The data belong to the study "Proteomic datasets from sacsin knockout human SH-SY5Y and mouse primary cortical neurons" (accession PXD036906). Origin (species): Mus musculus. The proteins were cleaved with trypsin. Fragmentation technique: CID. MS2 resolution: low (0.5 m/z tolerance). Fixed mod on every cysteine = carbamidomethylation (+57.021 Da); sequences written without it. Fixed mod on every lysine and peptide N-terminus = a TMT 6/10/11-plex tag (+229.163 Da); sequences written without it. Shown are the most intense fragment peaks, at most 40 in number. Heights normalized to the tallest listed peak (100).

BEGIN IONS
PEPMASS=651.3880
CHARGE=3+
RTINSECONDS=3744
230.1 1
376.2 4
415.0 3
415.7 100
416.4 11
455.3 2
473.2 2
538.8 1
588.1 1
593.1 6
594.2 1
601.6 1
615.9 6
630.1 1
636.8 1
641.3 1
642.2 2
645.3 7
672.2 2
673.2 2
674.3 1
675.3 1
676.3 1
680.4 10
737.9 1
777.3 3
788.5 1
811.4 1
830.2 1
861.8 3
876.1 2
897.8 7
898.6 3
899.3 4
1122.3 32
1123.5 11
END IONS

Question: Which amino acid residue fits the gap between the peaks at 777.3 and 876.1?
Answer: The match is valine (V): gap 98.8, residue mass 99.1.

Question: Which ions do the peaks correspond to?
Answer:
ion	m/z
y3^2	415.7
b8	1122.3
y8^2	680.4
b3	593.1
y1	376.2
b5	777.3
b6	876.1
b3 isotope	594.2

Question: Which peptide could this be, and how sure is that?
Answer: TFDAIVMDPKK
Reliability: secure, 99%

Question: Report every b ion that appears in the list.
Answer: b3, b5, b6 and b8.

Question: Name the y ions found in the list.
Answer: y1, y3 and y8.

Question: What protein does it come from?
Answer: Protein disulfide-isomerase A4 (Pdia4, P08003), residues 527 to 537.